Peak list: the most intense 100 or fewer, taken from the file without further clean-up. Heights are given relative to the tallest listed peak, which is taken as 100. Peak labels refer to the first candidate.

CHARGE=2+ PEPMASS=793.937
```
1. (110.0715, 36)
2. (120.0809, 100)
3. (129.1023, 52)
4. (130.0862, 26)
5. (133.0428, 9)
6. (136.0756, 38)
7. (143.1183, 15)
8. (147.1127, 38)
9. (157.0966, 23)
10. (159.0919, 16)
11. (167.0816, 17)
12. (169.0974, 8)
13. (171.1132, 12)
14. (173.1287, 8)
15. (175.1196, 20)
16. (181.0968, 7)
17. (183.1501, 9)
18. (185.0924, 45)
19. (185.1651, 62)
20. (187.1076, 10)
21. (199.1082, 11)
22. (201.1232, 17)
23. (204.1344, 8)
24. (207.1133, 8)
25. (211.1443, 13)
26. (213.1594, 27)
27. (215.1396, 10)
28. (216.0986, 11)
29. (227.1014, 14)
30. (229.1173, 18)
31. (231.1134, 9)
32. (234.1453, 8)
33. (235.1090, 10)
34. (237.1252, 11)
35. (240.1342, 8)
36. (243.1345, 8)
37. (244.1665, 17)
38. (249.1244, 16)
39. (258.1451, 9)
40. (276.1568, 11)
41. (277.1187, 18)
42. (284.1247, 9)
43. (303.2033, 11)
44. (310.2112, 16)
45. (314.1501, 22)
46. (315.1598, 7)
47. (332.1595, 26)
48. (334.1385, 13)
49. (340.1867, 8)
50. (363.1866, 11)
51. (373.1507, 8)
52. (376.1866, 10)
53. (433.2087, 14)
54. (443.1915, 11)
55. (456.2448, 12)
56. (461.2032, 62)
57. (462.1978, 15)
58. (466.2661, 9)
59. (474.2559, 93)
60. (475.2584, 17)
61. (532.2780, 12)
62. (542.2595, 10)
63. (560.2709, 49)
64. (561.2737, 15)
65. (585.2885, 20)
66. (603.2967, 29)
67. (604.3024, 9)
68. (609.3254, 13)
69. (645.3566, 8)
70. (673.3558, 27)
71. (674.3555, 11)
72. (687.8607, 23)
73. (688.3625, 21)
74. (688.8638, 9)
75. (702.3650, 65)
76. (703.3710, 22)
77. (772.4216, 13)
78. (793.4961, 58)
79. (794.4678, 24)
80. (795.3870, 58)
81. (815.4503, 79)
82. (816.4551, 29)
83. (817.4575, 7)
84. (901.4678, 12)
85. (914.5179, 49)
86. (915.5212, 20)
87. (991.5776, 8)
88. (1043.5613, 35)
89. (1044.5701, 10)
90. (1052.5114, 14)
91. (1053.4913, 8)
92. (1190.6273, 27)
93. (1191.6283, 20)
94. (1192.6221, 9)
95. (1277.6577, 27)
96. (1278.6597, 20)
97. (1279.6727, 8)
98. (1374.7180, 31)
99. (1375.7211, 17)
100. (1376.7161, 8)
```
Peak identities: 147.11 is y1 +K, 276.16 is y2 +E, 474.26 is y4 +PT, 603.30 is y5 +E, 702.37 is y6 +V, 815.45 is y7 +I, 914.52 is y8 +V, 1043.56 is y9 +E, 1190.63 is y10 +F, 1277.66 is y11 +S, 1374.72 is y12 +P, 687.86 is y12++, 213.16 is b2 +VL, 310.21 is b3 +P, 673.36 is b6 +SFE, 772.42 is b7 +V, 129.10 is y1-H2O, 130.09 is y1-NH3, 258.15 is y2-H2O, 456.24 is y4-H2O, 585.29 is y5-H2O, 185.17 is a2, 645.36 is a6, 157.10 is int. PS-CO, 167.08 is int. PS-H2O, 171.11 is int. PT-CO, 181.10 is int. PT-H2O, 183.15 is int. LP-CO, 185.09 is int. PS, 199.11 is int. PT, 201.12 is int. EV-CO, 207.11 is int. SF-CO, 211.14 is int. LP, 227.10 is int. EP, 229.12 is int. EV, 235.11 is int. SF, 249.12 is int. FE-CO, 277.12 is int. FE, 314.15 is int. PSF-H2O, 332.16 is int. PSF, 376.19 is int. FEV, 461.20 is int. PSFE, 560.27 is int. PSFEV, 120.08 is imm F, 475.26 is y4 M+1, 561.27 is int. PSFEV M+1, 604.30 is y5 M+1, 674.36 is b6 M+1, 688.36 is y12++ M+1, 688.86 is y12++ M+2, 703.37 is y6 M+1, 816.46 is y7 M+1, 817.46 is y7 M+2, 915.52 is y8 M+1, 1044.57 is y9 M+1, 1191.63 is y10 M+1, 1192.62 is y10 M+2, 1278.66 is y11 M+1, 1279.67 is y11 M+2, 1375.72 is y12 M+1, 1376.72 is y12 M+2
Possible sequences:
* VLPSFEVIVEPTEK 0.99
Bonds covered: 11 of 13 | Protein: Complement C3 (C3, P01024) | Position in protein: 228-241 | Protein's organism: Homo sapiens | Order not shown by the fragments: V1-L2, P11-T12

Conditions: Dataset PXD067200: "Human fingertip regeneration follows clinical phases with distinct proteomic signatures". Derived from Homo sapiens. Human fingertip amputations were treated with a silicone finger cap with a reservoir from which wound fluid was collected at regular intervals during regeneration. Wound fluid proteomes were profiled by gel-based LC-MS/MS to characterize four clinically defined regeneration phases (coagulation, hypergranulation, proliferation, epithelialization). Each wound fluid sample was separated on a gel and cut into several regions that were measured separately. Experimental condition: material: wound fluid; clinical group: fingertip amputation wound; treatment: silicone finger cap. enzyme=trypsin. For these measurements the instrument was Q Exactive HF.